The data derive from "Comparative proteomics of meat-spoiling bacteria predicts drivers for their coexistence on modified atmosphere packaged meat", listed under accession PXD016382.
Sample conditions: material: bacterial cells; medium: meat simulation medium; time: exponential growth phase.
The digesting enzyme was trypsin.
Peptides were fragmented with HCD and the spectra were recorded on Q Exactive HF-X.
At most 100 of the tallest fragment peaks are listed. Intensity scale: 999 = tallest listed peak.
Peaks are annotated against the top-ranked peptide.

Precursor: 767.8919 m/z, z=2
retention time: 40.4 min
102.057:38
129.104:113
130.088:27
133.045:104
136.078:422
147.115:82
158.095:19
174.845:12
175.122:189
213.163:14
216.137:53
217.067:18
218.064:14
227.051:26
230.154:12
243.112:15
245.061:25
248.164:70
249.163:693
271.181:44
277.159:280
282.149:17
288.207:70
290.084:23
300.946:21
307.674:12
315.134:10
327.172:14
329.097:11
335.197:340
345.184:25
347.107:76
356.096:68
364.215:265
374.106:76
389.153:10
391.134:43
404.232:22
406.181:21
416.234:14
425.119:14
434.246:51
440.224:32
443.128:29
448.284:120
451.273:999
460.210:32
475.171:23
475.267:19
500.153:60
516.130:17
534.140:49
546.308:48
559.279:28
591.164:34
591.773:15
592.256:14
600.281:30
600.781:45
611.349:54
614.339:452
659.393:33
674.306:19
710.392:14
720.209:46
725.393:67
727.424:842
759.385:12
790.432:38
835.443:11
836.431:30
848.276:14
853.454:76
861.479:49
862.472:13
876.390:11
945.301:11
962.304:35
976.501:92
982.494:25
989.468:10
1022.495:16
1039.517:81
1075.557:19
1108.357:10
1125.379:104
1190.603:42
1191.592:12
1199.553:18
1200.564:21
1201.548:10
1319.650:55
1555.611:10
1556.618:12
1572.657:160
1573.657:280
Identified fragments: y1 at 175.122, y4 at 404.232, y5 at 475.267, y6 at 546.308, y7 at 659.393, y8 at 790.432, y9 at 861.479, y10 at 976.501, y11 at 1075.557, y12 at 1190.603, y13 at 1319.650, b2 at 216.137, b3 at 345.184, b4 at 460.210, b5 at 559.279, b6 at 674.306, b8 at 876.390, b9 at 989.468, y1-NH3 at 158.095, b3-H2O at 327.172, precursor-NH3²⁺ at 759.385, immonium E at 102.057
Candidates:
1. SKEDVDAMIAAGATR - 90%
PTMs: none
Chemical formula: C62H107N19O24S
Error: +15.3 ppm
Bonds covered: 11 of 14
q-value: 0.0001
Species: Brochothrix thermosphacta
Residues whose order the peaks leave open: S1-K2, G12-T14